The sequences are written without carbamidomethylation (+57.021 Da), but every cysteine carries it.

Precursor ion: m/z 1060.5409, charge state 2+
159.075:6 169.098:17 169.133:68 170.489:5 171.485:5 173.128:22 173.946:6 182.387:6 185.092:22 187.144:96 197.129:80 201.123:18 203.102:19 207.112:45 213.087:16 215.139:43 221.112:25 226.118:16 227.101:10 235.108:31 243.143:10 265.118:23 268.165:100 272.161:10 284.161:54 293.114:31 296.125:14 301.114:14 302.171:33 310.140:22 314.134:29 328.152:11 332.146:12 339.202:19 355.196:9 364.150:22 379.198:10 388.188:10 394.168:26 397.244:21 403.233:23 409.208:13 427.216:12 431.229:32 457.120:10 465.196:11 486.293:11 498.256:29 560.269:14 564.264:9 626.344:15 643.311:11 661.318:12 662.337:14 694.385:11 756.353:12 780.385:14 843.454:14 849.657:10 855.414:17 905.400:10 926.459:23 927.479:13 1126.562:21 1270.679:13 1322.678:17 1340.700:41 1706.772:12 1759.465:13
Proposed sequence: TISIADNKPETVAPVAYETT [90%]
Monoisotopic mass: 2119.0685 Da
Mass error: -0.6 ppm
Share of listed intensity explained: 54%
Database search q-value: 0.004
Protein match: 60S ribosomal protein L21-A (MMYC01_208324, A0A175VYK7)
Position in protein: 140-159
Specificity: one end was not made by the enzyme
Order taken from the database: T1-I2, I4-A5, D6-K8, P9-A13, P14-E18
Peak identities: 187.144 a2, 197.129 b2-H2O, 203.102 y2-H2O, 215.139 b2, 221.112 y2, 268.165 int VAP, 272.161 int SIA, 284.161 b3-H2O, 301.114 int ADN, 302.171 b3, 310.140 int PET-H2O, 328.152 int PET, 332.146 y3-H2O, 339.202 int APVA, 355.196 int KPE, 364.150 int AYE, 397.244 b4-H2O, 427.216 int PETV, 431.229 int PVAY, 465.196 int AYET, 486.293 b5, 498.256 int PETVA, 560.269 int PVAYE, 661.318 int PVAYET, 662.337 b13-NH3++, 780.385 y7, 843.454 b8, 1322.678 b13-H2O, 1340.700 b13

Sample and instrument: The origin of the sample is Madurella mycetomatis. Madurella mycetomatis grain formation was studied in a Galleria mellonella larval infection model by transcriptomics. Experimental condition: strain: MM55; material: mycelia; treatment: iron limitation; time: 7 days; medium: iron-deplete yeast nitrogen base with glucose and glutamine, pH 6.5; extract: SDS lysate, FASP tryptic digest. The protein sample was treated with trypsin for digestion. Precursors were fragmented using HCD; instrument: Q Exactive.